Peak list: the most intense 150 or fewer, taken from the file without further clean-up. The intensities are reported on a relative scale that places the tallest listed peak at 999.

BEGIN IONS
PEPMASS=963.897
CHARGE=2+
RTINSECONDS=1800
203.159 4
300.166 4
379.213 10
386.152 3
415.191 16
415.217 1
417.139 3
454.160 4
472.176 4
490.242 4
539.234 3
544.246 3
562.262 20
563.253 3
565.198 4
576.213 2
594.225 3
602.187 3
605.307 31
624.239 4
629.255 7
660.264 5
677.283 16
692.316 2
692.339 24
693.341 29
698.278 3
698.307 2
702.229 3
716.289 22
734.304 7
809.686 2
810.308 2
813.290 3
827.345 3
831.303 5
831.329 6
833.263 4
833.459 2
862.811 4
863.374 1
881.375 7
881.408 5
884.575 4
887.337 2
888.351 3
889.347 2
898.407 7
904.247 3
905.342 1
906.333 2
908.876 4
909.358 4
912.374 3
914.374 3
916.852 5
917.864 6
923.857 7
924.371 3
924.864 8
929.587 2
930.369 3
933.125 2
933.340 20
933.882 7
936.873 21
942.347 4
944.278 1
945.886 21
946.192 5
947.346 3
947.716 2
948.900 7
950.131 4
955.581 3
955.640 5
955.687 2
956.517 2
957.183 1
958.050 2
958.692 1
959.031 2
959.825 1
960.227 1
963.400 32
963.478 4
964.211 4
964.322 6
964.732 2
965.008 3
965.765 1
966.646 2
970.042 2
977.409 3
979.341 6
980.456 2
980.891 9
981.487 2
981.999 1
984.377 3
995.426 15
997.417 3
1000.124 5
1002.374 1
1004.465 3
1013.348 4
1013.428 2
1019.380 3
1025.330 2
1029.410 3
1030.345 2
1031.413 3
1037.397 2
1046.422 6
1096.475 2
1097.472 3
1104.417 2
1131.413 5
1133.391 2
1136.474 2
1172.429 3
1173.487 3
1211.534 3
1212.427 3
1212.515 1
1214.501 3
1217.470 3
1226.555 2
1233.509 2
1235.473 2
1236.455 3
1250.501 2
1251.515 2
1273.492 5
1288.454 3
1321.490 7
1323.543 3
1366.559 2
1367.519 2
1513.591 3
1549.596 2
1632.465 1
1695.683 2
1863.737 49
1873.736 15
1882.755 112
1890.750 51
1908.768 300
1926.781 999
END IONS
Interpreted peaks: y3 at 379.213; y5 at 605.307; y6 at 692.339; y7 at 831.329; y9 at 1046.422; y11 at 1250.501; b3 at 300.166; b4 at 415.191; b5 at 562.262; b6 at 677.283; b7 at 734.304; b8 at 881.375; b9 at 995.426; b10 at 1096.475; b11 at 1235.473; b15 at 1695.683; y4-H2O at 490.242; y8-H2O at 914.374; y15-NH3^2+ at 862.811; b5-H2O at 544.246; b6-NH3 at 660.264; b7-H2O at 716.289; b8-H2O at 863.374; b9-H2O at 977.409; b11-H2O at 1217.470; p at 1926.781; b10 isotope at 1097.472; y11 isotope at 1251.515
Proposed peptide: GKNDFDGFNTDSPEFGR + an aluminium ion in place of three protons (+23.958 Da) (site open) (low, 40%) or something unlisted (low, 60%)
Measured neutral mass: 1925.779 Da

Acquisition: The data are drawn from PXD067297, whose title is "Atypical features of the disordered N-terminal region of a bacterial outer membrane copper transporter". The sample comes from Caulobacter vibrioides NA1000. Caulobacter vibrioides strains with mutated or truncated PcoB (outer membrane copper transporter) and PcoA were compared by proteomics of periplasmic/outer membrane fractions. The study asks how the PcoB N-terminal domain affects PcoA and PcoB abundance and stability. The sample: strain: NA1000; medium: PYE. Digested with trypsin. Instrument | timsTOF Pro.